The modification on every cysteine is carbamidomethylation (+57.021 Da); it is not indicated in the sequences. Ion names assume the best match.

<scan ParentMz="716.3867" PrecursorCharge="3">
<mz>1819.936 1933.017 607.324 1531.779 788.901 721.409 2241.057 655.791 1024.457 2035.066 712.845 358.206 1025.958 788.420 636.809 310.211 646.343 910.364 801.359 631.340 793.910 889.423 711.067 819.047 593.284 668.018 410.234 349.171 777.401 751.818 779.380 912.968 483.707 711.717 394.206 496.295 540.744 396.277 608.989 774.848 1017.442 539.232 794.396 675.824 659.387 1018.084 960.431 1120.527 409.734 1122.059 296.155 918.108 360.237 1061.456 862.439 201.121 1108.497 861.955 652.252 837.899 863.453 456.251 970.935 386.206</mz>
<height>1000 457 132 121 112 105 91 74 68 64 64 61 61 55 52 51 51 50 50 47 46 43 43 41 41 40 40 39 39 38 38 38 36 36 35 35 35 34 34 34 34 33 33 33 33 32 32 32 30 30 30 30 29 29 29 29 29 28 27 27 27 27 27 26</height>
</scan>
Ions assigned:
349.171: y3 +DSK
1108.497: y10
788.420: y14++
861.955: y15++ +F
1819.936: y16 +P
1933.017: y17 +L
310.211: b3-H2O
386.206: internal LQGS
Top candidate: LTLPFLLLQGSADRLCDSK (very likely, 90%)
Modified residues: only the fixed ones
Elemental formula: C95H159N25O29S
Theoretical neutral mass: 2146.1456 Da
Mass error: -3.4 ppm
Share of listed intensity explained: 40%
Protein: Monoglyceride lipase (Mgll, O35678)
Residues: 227-245
Species: Mus musculus
Observed mass: 2146.138 Da
Order not shown by the fragments: L1-T2, L6-Q9, G10-C16, D17-K19

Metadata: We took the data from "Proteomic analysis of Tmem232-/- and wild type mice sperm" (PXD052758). Source species: Mus musculus. Experimental condition: material: sperm from caudal epididymis; time: 8 weeks old; multiplexed genotypes: Tmem232 knockout and wild type. Protease for the digest: trypsin. Acquisition was done on timsTOF Pro. Processing: isotope clusters collapsed and converted to charge 1; other peaks left as measured.